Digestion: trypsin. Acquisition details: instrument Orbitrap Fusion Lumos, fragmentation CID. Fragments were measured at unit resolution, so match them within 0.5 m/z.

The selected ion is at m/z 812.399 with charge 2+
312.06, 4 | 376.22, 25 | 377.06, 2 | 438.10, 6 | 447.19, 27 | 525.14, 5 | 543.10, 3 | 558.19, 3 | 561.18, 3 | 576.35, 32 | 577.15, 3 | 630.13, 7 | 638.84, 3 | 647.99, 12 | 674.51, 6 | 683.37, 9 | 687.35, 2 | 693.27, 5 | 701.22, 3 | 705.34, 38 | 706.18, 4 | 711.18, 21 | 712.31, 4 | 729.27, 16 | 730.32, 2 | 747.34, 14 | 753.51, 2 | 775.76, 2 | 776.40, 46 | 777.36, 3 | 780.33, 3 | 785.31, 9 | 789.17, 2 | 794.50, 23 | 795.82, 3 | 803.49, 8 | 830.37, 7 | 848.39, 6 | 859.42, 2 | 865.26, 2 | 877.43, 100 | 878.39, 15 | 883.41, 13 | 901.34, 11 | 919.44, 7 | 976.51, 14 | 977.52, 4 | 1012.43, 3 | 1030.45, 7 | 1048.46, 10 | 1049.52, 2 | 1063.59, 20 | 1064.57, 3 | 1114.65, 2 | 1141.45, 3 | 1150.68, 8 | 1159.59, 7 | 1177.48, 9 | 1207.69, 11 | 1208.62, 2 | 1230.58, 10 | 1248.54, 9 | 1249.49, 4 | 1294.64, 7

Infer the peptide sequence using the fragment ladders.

The precursor sits at m/z 812.399 with charge 2+, so the neutral mass is 1622.783 Da.

Take water plus a proton (19.018) as the start and read the y series from the C-terminus:
y1 376.22: +357.20 = K(+229.16)
y2 447.19: +70.97 = A
y3 576.35: +129.16 = E
y4 705.34: +128.99 = E
y5 776.40: +71.06 = A
y6 877.43: +101.03 = T
y7 976.51: +99.08 = V
y8 1063.59: +87.08 = S
y9 1150.68: +87.09 = S
y10 1207.69: +57.01 = G
y11 1294.64: +86.95 = S
Mass difference, last y ion to MH+: 329.15 = an unread stretch

Starting from a proton (1.007), the b series reads from the N-terminus:
b 561.18: +560.17 = an unread stretch
b 747.34: +186.16 = a gap (could be W, or A + D, or E + G, or S + V, in either order)
b 848.39: +101.05 = T
b 919.44: +71.05 = A
b 1048.46: +129.02 = E
b 1177.48: +129.02 = E
b 1248.54: +71.06 = A
From the last b ion to the whole peptide (MH+, less water): 357.24 = K(+229.16)

Reading, N- to C-terminus: [329.15]SGSSVTAEEAK[TMT6plex] (unresolved stretches are given as masses).

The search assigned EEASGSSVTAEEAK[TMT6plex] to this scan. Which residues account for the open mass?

329.15 Da is EEA, whose residues add up to 329.122.
Peptide mass: 1622.784 Da (calculated).

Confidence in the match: 99%
Marked peaks:
312.06  b3-H2O+
376.22  y1+
377.06  y1+ isotope
447.19  y2+
561.18  b6+
576.35  y3+
577.15  y3+ isotope
630.13  b7-H2O+
647.99  y11++
683.37  y12++
687.35  y4-H2O+
705.34  y4+
706.18  y4+ isotope
729.27  b8-H2O+
747.34  b8+
776.40  y5+
777.36  y5+ isotope
803.49  precursor-H2O++
830.37  b9-H2O+
848.39  b9+
859.42  y6-H2O+
877.43  y6+
878.39  y6+ isotope
901.34  b10-H2O+
919.44  b10+
976.51  y7+
977.52  y7+ isotope
1030.45  b11-H2O+
1048.46  b11+
1049.52  b11+ isotope
1063.59  y8+
1064.57  y8+ isotope
1150.68  y9+
1159.59  b12-H2O+
1177.48  b12+
1207.69  y10+
1208.62  y10+ isotope
1230.58  b13-H2O+
1248.54  b13+
1249.49  b13+ isotope
1294.64  y11+